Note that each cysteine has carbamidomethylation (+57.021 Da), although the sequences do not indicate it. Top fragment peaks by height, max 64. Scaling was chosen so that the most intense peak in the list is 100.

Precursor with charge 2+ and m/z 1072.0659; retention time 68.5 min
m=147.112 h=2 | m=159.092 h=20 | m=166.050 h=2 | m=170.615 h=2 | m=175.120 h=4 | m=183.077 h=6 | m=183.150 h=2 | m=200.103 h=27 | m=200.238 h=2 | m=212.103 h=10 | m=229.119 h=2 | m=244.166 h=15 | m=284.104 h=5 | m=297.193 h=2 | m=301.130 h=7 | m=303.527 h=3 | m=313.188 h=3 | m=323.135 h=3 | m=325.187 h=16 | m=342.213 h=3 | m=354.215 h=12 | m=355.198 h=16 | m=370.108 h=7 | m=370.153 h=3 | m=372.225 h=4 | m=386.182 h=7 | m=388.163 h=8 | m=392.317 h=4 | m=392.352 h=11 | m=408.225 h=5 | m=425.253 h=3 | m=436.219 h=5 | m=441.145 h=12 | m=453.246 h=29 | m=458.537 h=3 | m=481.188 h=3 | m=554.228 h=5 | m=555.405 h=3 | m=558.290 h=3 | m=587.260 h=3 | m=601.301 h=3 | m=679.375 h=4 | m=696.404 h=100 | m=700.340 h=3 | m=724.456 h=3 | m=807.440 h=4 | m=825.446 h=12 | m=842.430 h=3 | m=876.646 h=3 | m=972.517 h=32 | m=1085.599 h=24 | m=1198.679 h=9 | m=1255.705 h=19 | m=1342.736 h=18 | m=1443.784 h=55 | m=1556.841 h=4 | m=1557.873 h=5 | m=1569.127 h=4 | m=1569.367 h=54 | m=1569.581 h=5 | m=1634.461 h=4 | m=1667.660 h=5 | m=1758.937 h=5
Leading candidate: AQWNSLTSGIIFEPNIQPK - firm
Modified residues: none
Formula: C98H151N25O29
Calculated mass: 2142.1110 Da
Intensity explained: 70%
Cleavages seen: 14 of 18
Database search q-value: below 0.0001
Taxon: Schistosoma mansoni
Observed mass: 2142.117 Da
Explained peaks: y1 (147.112), imm(W) (159.092), b2-NH3 (183.077), b2 (200.103), internal-PN (212.103), y2 (244.166), internal-WN (301.130), internal-PNI (325.187), y3-H2O (354.215), y3-NH3 (355.198), internal-WNS-H2O (370.153), y3 (372.225), b3 (386.182), internal-WNS (388.163), internal-PNIQ (453.246), b5 (587.260), y6-NH3 (679.375), y6 (696.404), b6 (700.340), y7-H2O (807.440), y7 (825.446), y8 (972.517), y9 (1085.599), y10 (1198.679), y11 (1255.705), y12 (1342.736), y13 (1443.784)

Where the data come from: The biological source of the sample is Schistosoma mansoni. Sample conditions: material: esophageal fragment; time: adult, 45 days after mouse infection. Proteins were cut into peptides with trypsin.